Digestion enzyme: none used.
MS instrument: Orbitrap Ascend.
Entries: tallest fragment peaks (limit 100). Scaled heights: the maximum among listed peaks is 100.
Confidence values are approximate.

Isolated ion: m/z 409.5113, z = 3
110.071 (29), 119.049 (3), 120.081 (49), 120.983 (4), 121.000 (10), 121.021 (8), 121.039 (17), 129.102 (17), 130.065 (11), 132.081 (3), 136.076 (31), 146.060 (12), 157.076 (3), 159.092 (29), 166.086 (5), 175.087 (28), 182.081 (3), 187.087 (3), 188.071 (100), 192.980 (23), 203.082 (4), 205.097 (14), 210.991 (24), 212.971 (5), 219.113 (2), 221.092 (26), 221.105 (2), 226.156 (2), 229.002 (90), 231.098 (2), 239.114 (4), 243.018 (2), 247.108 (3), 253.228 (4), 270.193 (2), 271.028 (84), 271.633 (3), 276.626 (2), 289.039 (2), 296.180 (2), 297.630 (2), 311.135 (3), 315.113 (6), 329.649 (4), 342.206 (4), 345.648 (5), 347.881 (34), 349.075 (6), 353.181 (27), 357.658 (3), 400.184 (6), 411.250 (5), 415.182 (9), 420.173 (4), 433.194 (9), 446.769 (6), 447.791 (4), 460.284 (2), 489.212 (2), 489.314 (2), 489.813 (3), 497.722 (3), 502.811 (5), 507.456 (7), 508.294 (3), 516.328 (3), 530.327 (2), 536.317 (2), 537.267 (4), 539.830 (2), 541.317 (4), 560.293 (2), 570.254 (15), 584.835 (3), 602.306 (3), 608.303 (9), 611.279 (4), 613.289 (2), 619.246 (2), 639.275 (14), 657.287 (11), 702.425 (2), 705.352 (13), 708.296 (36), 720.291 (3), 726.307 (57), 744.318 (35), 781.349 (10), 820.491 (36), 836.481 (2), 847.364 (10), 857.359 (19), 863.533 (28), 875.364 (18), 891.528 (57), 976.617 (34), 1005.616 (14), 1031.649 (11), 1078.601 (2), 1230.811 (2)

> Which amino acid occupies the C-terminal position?
Tryptophan (W)

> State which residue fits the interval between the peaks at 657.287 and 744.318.
The residue matching the gap of 87.031 is serine (S), residue mass 87.032.

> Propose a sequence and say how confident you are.
HTGHHSSMFW (prob. 99%)

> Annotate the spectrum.
imm(H)	110.071
imm(F)	120.081
imm(W)	159.092
y1-H2O	187.087
y1	205.097
b2-H2O	221.105
b2	239.114
b5-H2O^2	276.626
y7^3	311.135
b4-H2O	415.182
b4	433.194
b5	570.254
b6-H2O	639.275
b6	657.287
b7-H2O	726.307
b7	744.318
a8	847.364
b8	875.364